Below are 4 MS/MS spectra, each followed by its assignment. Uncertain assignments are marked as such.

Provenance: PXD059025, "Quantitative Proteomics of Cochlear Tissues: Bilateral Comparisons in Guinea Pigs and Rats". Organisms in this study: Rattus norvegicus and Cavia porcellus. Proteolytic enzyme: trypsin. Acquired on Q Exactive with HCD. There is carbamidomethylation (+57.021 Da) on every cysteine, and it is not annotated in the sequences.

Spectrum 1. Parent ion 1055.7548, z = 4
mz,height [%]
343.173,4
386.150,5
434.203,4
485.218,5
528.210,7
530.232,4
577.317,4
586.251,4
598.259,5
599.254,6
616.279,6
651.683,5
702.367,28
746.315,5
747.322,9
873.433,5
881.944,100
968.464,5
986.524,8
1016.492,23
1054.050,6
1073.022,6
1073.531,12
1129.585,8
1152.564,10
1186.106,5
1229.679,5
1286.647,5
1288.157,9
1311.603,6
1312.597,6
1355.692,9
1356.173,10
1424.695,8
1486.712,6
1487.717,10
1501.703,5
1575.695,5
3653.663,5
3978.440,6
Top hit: SNTGGQAFPQCVFDHWQILPGDPFDSSSRPSQVVAETR as its M+2 isotope, doubtful or SNTGGQAFPQCVFDHWQ(deam)ILPGDPFDSSSRPSQVVAETR as its M+1 isotope, doubtful or SNTGGQAFPQ(deam)CVFDHWQILPGDPFDSSSRPSQVVAETR as its M+1 isotope, doubtful
The 1 Da shift has two readings: isotope or deamidation.
Species: Cavia porcellus
Labelled peaks for the leading candidate:
y9	986.524
y11 +SR	1229.679
y13 2+ +SS	702.367
y16 2+ +PFD	881.944
y19 2+ +PGD	1016.492
y20 2+ +L	1073.022
y21 2+ +I	1129.585
y23 2+ +WQ	1286.647
y30 3+	1152.564
b7	616.279
y14-NH3	1501.703
y16-NH3 2+	873.433
b6-NH3	528.210
b7-H2O	598.259
b8-NH3	746.315
internal-PQC	386.150
internal-PQCV	485.218
b8-NH3 isotope	747.322
y20 2+ isotope	1073.531

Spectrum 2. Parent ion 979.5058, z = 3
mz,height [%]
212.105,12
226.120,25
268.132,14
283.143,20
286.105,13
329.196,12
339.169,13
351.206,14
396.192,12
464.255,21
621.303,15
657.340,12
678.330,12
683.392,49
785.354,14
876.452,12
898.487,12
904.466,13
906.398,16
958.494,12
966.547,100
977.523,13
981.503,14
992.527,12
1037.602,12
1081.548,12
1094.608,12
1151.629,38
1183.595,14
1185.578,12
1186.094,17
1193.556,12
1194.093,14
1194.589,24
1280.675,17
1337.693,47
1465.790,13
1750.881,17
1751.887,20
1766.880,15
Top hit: GPAGP(ox)IGPP(ox)GPAGQP(ox)GDKGEGGAP(ox)GLP(ox)GIAGPR, doubtful or GPAGPIGP(ox)P(ox)GPAGQP(ox)GDKGEGGAP(ox)GLP(ox)GIAGPR, doubtful or GPAGPIGPP(ox)GP(ox)AGQP(ox)GDKGEGGAP(ox)GLP(ox)GIAGPR, doubtful
The site of the modification is ambiguous.
Labelled peaks for the leading candidate:
y3 +GPR	329.196
y7	683.392
y10 +P(ox)GL	966.547
y12 +GA	1094.608
y13 +G	1151.629
y14 +E	1280.675
y15 +G	1337.693
y16 +K	1465.790
y19 +P(ox)GD	1750.881
y26 2+	1186.094
y30 3+	904.466
b3 +GPA	226.120
b4 +G	283.143
b5 +P(ox)	396.192
internal-GPP(ox)	268.132
internal-P(ox)GD	286.105
internal-PAGP(ox)	339.169
y19 isotope	1751.887

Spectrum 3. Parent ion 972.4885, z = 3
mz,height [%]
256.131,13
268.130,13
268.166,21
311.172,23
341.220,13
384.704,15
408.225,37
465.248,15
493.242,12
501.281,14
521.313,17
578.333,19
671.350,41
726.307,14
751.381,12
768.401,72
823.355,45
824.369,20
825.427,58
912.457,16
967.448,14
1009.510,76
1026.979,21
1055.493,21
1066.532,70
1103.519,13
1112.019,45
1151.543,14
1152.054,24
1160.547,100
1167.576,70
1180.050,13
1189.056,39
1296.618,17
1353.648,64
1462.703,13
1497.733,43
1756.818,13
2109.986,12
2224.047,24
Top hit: GLTGPIGPP(ox)GP(ox)AGASGDKGETGPSGPP(ox)GPTGAR, tentative
Labelled peaks:
y5	501.281
y7 +P(ox)G	671.350
y8 +P	768.401
y8 2+	384.704
y9 +G	825.427
y10 +S	912.457
y11 +P	1009.510
y12 +G	1066.532
y13 +T	1167.576
y14 +E	1296.618
y15 +G	1353.648
y23 2+	1026.979
y24 +G	2109.986
y24 2+	1055.493
y25 2+ +P(ox)	1112.019
y26 2+ +P	1160.547
y27 2+ +G	1189.056
y8-NH3	751.381
y25-NH3 2+	1103.519
y26-H2O 2+	1151.543
y27-H2O 2+	1180.050
b4-H2O	311.172
b5-H2O	408.225
b6-H2O	521.313
b7-H2O	578.333
internal-TGP	256.131
internal-GPP(ox)	268.130
internal-GPI	268.166
y26-H2O 2+ isotope	1152.054

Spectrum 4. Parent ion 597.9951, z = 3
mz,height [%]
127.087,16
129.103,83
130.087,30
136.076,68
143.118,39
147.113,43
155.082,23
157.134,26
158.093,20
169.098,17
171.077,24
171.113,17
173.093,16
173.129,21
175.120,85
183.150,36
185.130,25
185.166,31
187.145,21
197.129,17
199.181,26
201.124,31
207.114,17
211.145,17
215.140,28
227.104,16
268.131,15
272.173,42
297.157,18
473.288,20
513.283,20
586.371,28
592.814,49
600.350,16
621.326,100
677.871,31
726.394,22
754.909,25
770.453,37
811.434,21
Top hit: GLP(ox)GPLGPP(ox)GDRGPIGFR, doubtful
Labelled peaks:
y1 +R	175.120
y11 2+	592.814
y12 2+ +G	621.326
y13 2+ +L	677.871
y14 2+ +P	726.394
y15 2+ +G	754.909
y16 2+ +P(ox)	811.434
b2 +GL	171.113
y1-NH3	158.093
a2	143.118
internal-P(ox)GP	268.131